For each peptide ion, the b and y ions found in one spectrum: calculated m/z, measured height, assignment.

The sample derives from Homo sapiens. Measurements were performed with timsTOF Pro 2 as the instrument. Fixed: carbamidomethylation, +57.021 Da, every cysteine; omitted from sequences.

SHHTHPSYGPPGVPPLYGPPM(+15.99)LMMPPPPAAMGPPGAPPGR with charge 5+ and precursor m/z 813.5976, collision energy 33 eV
- pico 426.246 intens. 100 = y4+
- pico 502.720 intens. 84 = b9++
- pico 554.305 intens. 44 = y6+
- pico 628.284 intens. 71 = b12++
- pico 636.830 intens. 55 = y14++
- pico 651.357 intens. 72 = y7+
- pico 677.818 intens. 71 = b13++
- pico 685.356 intens. 31 = y15++
- pico 733.882 intens. 65 = y16++
- pico 748.410 intens. 33 = y8+
- pico 799.403 intens. 68 = y17++
- pico 805.432 intens. 64 = y9+
- pico 912.944 intens. 68 = b17++
- pico 941.455 intens. 50 = b18++
- pico 989.982 intens. 52 = b19++
- pico 1004.433 intens. 73 = b9+
- pico 1168.568 intens. 78 = b22++
- pico 1354.629 intens. 37 = b13+
- pico 1369.704 intens. 41 = y15+

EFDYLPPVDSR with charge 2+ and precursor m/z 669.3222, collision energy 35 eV
- pico 262.151 intens. 16 = y2+
- pico 377.178 intens. 31 = y3+
- pico 392.145 intens. 21 = b3+
- pico 476.246 intens. 14 = y4+
- pico 555.209 intens. 27 = b4+
- pico 573.299 intens. 26 = y5+
- pico 668.293 intens. 12 = b5+
- pico 670.352 intens. 100 = y6+
- pico 783.436 intens. 33 = y7+
- pico 946.499 intens. 17 = y8+
- pico 1061.526 intens. 12 = y9+

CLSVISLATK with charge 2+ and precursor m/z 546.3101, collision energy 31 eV
- pico 274.122 intens. 31 = b2+
- pico 361.154 intens. 19 = b3+
- pico 432.282 intens. 13 = y4+
- pico 460.222 intens. 11 = b4+
- pico 519.314 intens. 67 = y5+
- pico 573.307 intens. 44 = b5+
- pico 632.398 intens. 45 = y6+
- pico 660.339 intens. 24 = b6+
- pico 731.466 intens. 16 = y7+
- pico 818.498 intens. 100 = y8+
- pico 931.582 intens. 34 = y9+
- pico 945.507 intens. 19 = b9+

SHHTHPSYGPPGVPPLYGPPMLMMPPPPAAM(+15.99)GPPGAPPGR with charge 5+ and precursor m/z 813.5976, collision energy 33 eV
- pico 362.157 intens. 46 = b3+
- pico 374.709 intens. 90 = y8++
- pico 426.246 intens. 65 = y4+
- pico 497.283 intens. 48 = y5+
- pico 554.305 intens. 65 = y6+
- pico 600.264 intens. 50 = b5+
- pico 644.827 intens. 30 = y14++
- pico 651.357 intens. 49 = y7+
- pico 677.818 intens. 72 = b13++
- pico 693.353 intens. 61 = y15++
- pico 741.880 intens. 98 = y16++
- pico 748.410 intens. 69 = y8+
- pico 805.432 intens. 26 = y9+
- pico 807.400 intens. 42 = y17++
- pico 831.413 intens. 48 = b16++
- pico 872.920 intens. 64 = y18++
- pico 912.944 intens. 92 = b17++
- pico 941.455 intens. 100 = b18++
- pico 989.982 intens. 67 = b19++
- pico 1004.433 intens. 71 = b9+
- pico 1043.509 intens. 54 = y21++
- pico 1104.028 intens. 57 = b21++
- pico 1160.570 intens. 48 = b22++
- pico 1202.078 intens. 71 = y24++
- pico 1226.090 intens. 53 = b23++
- pico 1291.611 intens. 29 = b24++
- pico 1354.629 intens. 54 = b13+
- pico 1355.672 intens. 46 = y27++

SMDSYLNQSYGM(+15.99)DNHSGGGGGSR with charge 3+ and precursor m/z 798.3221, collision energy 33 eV
- pico 334.107 intens. 45 = b3+
- pico 421.139 intens. 68 = b4+
- pico 433.215 intens. 100 = y5+
- pico 443.200 intens. 30 = y10++
- pico 500.713 intens. 92 = y11++
- pico 547.258 intens. 48 = y7+
- pico 584.202 intens. 53 = b5+
- pico 602.742 intens. 74 = y13++
- pico 634.290 intens. 43 = y8+
- pico 684.273 intens. 91 = y14++
- pico 697.286 intens. 30 = b6+
- pico 727.789 intens. 72 = y15++
- pico 771.349 intens. 14 = y9+
- pico 791.819 intens. 46 = y16++
- pico 811.329 intens. 36 = b7+
- pico 848.840 intens. 60 = y17++
- pico 905.382 intens. 71 = y18++
- pico 939.388 intens. 24 = b8+
- pico 986.914 intens. 36 = y19++
- pico 1026.420 intens. 35 = b9+
- pico 1030.430 intens. 68 = y20++
- pico 1087.943 intens. 57 = y21++
- pico 1454.571 intens. 42 = y15+

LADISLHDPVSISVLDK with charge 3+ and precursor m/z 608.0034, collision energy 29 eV
- pico 300.155 intens. 35 = b3+
- pico 375.224 intens. 47 = y3+
- pico 474.292 intens. 23 = y4+
- pico 561.324 intens. 33 = y5+
- pico 613.356 intens. 53 = b6+
- pico 661.869 intens. 45 = y12++
- pico 674.408 intens. 29 = y6+
- pico 705.385 intens. 39 = y13++
- pico 761.440 intens. 28 = y7+
- pico 819.441 intens. 99 = y15++
- pico 854.959 intens. 100 = y16++
- pico 860.509 intens. 25 = y8+
- pico 865.441 intens. 27 = b8+
- pico 957.562 intens. 28 = y9+
- pico 962.494 intens. 35 = b9+
- pico 1072.589 intens. 19 = y10+

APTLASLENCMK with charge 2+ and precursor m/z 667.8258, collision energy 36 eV
- pico 270.145 intens. 100 = b3+
- pico 383.229 intens. 81 = b4+
- pico 454.266 intens. 86 = b5+
- pico 552.227 intens. 31 = y4+
- pico 681.269 intens. 54 = y5+
- pico 794.354 intens. 85 = y6+
- pico 881.386 intens. 85 = y7+
- pico 952.423 intens. 70 = y8+
- pico 1065.507 intens. 51 = y9+

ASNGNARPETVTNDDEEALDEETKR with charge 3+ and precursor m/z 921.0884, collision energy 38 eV
- pico 533.304 intens. 70 = y4+
- pico 662.347 intens. 64 = y5+
- pico 771.843 intens. 69 = b15++
- pico 777.374 intens. 70 = y6+
- pico 890.458 intens. 85 = y7+
- pico 961.495 intens. 44 = y8+
- pico 992.946 intens. 45 = b19++
- pico 1050.459 intens. 100 = b20++
- pico 1090.537 intens. 66 = y9+
- pico 1097.533 intens. 50 = b11+
- pico 1198.581 intens. 56 = b12+
- pico 1449.634 intens. 12 = y12+

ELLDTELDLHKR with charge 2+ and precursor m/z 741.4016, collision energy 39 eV
- pico 243.134 intens. 43 = b2+
- pico 303.214 intens. 20 = y2+
- pico 356.218 intens. 19 = b3+
- pico 440.273 intens. 39 = y3+
- pico 471.245 intens. 30 = b4+
- pico 553.357 intens. 66 = y4+
- pico 572.293 intens. 38 = b5+
- pico 668.384 intens. 71 = y5+
- pico 701.335 intens. 20 = b6+
- pico 781.468 intens. 100 = y6+
- pico 814.419 intens. 35 = b7+
- pico 910.510 intens. 32 = y7+
- pico 929.446 intens. 8 = b8+
- pico 1011.558 intens. 56 = y8+
- pico 1042.530 intens. 17 = b9+
- pico 1126.585 intens. 48 = y9+
- pico 1179.589 intens. 9 = b10+
- pico 1239.669 intens. 17 = y10+
- pico 1307.684 intens. 8 = b11+
- pico 1352.753 intens. 1 = y11+

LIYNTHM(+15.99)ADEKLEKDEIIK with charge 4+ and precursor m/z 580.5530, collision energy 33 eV
- pico 373.281 intens. 16 = y3+
- pico 502.324 intens. 54 = y4+
- pico 504.282 intens. 3 = b4+
- pico 538.247 intens. 62 = b9++
- pico 558.337 intens. 70 = y9++
- pico 617.350 intens. 34 = y5+
- pico 622.858 intens. 75 = y10++
- pico 680.372 intens. 48 = y11++
- pico 723.358 intens. 48 = b12++
- pico 745.445 intens. 95 = y6+
- pico 789.408 intens. 100 = y13++
- pico 857.938 intens. 52 = y14++
- pico 874.488 intens. 65 = y7+
- pico 908.461 intens. 31 = y15++
- pico 960.461 intens. 56 = b8+
- pico 965.483 intens. 17 = y16++
- pico 973.962 intens. 16 = b16++
- pico 987.572 intens. 30 = y8+
- pico 1244.710 intens. 31 = y10+

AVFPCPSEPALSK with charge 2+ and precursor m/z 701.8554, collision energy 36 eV
- pico 234.145 intens. 73 = y2+
- pico 318.181 intens. 21 = b3+
- pico 347.229 intens. 64 = y3+
- pico 415.234 intens. 94 = b4+
- pico 515.319 intens. 100 = y5+
- pico 644.361 intens. 47 = y6+
- pico 828.446 intens. 59 = y8+
- pico 888.392 intens. 29 = b8+
- pico 988.477 intens. 92 = y9+
- pico 1085.530 intens. 56 = y10+